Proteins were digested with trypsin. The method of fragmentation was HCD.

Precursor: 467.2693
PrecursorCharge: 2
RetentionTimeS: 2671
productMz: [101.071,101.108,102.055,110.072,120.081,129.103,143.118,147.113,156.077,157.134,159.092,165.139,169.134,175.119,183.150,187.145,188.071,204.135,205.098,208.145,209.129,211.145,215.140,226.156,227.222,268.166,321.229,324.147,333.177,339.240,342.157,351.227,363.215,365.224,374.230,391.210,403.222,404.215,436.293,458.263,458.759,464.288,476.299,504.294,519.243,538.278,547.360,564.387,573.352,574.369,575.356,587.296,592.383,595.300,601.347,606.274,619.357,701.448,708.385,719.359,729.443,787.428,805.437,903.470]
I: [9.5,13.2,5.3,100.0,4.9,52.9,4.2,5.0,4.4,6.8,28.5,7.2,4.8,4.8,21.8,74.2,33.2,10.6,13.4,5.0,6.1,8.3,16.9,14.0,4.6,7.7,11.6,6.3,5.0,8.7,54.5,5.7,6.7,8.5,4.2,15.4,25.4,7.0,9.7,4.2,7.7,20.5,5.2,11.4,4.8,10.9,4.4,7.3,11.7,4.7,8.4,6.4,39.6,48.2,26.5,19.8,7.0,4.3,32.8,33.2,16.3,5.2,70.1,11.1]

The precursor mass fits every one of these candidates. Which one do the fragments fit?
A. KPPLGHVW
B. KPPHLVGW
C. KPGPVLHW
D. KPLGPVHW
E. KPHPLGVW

Answer: D, KPLGPVHW. Matches (b and y ions) = 8 for A, 8 for B, 9 for C, 12 for D and 9 for E.

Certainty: 99%
Ion assignments:
ion	m/z
a1	101.108
immonium H	110.072
immonium W	159.092
internal PL-28	183.150
y1	205.098
b2-18	208.145
b2-17	209.129
internal PL	211.145
b2	226.156
internal PLG	268.166
b3-18	321.229
y2-18	324.147
b3	339.240
y2	342.157
b7(2+)	365.224
internal GPVH	391.210
y7(2+)	403.222
precursor-18(2+)	458.263
precursor-17(2+)	458.759
internal PLGPV	464.288
y4	538.278
a6	564.387
b6-18	574.369
b6-17	575.356
b6	592.383
y5	595.300
internal PLGPVH	601.347
a7	701.448
y6	708.385
b7	729.443
y7	805.437